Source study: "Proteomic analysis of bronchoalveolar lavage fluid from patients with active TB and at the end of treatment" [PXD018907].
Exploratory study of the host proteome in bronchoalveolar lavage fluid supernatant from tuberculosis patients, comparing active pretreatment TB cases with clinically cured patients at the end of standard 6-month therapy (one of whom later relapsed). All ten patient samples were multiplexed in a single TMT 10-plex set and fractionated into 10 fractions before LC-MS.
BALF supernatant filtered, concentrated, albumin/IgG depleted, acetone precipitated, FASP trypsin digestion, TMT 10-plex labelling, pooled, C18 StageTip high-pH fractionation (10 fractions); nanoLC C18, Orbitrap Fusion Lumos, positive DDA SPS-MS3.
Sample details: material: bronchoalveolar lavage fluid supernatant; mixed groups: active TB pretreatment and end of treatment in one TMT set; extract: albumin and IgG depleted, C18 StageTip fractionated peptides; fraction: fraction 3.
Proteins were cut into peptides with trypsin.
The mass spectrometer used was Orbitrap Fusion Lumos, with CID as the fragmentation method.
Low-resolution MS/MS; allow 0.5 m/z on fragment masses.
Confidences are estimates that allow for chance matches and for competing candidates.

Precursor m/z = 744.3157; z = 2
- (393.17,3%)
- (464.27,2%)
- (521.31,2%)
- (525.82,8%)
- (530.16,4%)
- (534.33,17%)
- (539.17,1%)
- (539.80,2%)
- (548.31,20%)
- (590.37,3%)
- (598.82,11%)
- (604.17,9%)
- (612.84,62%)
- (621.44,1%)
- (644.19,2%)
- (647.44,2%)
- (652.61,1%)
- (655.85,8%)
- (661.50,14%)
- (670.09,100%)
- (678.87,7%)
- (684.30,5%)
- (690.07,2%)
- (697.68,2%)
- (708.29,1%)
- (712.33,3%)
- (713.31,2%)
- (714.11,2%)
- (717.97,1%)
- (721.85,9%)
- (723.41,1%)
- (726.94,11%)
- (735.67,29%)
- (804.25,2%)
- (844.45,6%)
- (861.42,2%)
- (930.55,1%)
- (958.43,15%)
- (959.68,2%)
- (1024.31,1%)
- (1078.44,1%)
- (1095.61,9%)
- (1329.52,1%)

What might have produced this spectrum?
* [TMT6plex]-YAGYC[Carbamidomethyl]NHENM - 0.99

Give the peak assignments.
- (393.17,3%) ?
- (464.27,2%) ?
- (521.31,2%) ?
- (525.82,8%) ?
- (530.16,4%) y4
- (534.33,17%) ?
- (539.17,1%) ?
- (539.80,2%) ?
- (548.31,20%) y9++ or b7++
- (590.37,3%) ?
- (598.82,11%) ?
- (604.17,9%) ?
- (612.84,62%) b8++
- (621.44,1%) ?
- (644.19,2%) ?
- (647.44,2%) ?
- (652.61,1%) ?
- (655.85,8%) ?
- (661.50,14%) ?
- (670.09,100%) b9++
- (678.87,7%) ?
- (684.30,5%) b4
- (690.07,2%) ?
- (697.68,2%) ?
- (708.29,1%) ?
- (712.33,3%) ?
- (713.31,2%) ?
- (714.11,2%) ?
- (717.97,1%) ?
- (721.85,9%) ?
- (723.41,1%) ?
- (726.94,11%) ?
- (735.67,29%) precursor-H2O++
- (804.25,2%) ?
- (844.45,6%) b5
- (861.42,2%) ?
- (930.55,1%) ?
- (958.43,15%) b6
- (959.68,2%) ?
- (1024.31,1%) ?
- (1078.44,1%) ?
- (1095.61,9%) b7 or y9
- (1329.52,1%) ?

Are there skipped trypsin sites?
Missed cleavages: none.

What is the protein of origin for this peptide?
Beta-hexosaminidase subunit beta (HEXB, P07686), residues 547 to 556.

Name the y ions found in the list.
y4.